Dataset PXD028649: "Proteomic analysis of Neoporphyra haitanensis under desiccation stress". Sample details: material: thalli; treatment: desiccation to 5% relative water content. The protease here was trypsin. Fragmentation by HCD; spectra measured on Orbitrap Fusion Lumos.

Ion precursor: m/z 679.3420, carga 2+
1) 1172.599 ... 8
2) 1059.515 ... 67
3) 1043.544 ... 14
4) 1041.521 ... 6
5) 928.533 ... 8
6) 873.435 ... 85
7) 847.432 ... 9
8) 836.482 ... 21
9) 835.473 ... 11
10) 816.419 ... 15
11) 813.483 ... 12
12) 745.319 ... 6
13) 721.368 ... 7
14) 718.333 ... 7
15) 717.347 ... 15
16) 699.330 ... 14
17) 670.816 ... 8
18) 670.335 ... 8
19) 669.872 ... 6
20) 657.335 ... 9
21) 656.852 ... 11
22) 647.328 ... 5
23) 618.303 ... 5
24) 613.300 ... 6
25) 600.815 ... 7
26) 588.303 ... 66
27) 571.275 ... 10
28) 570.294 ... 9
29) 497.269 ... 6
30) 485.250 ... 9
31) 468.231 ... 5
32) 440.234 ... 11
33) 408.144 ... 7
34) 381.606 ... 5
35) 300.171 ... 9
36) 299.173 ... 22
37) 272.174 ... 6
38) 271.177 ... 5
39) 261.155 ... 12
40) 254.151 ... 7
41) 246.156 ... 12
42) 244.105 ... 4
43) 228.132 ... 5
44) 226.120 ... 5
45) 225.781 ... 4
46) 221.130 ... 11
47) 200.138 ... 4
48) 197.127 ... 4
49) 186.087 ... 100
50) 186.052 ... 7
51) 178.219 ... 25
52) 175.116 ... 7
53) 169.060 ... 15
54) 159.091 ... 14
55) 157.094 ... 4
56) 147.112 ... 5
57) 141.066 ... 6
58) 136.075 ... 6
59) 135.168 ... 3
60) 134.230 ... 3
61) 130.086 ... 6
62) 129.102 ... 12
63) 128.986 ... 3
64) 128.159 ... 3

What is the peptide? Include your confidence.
{"ANIWGVEPTENK": "secure"}

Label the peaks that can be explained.
| m/z | ion |
|---|---|
| 129.102 | y1-H2O |
| 130.086 | y1-NH3 |
| 147.112 | y1 |
| 159.091 | W immonium |
| 169.060 | b2-NH3 |
| 186.087 | b2 |
| 261.155 | y2 |
| 271.177 | a3 |
| 299.173 | b3 |
| 300.171 | internal-IW |
| 468.231 | b4-NH3 |
| 485.250 | b4 |
| 570.294 | y5-H2O |
| 571.275 | y5-NH3 |
| 588.303 | y5 |
| 670.335 | parent-H2O++ |
| 670.816 | parent-NH3++ |
| 699.330 | y6-H2O |
| 717.347 | y6 |
| 816.419 | y7 |
| 873.435 | y8 |
| 1059.515 | y9 |
| 1172.599 | y10 |

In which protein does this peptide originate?
Uncharacterized protein (I4F81_009064, A0ACC3C9J8, Pyropia yezoensis), residues 85 to 96.

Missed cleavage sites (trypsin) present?
Count: 0.

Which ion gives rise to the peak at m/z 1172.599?
m/z: 1172.599 | Ion: y10 | Description: the last 10 residues (IWGVEPTENK), charge 1+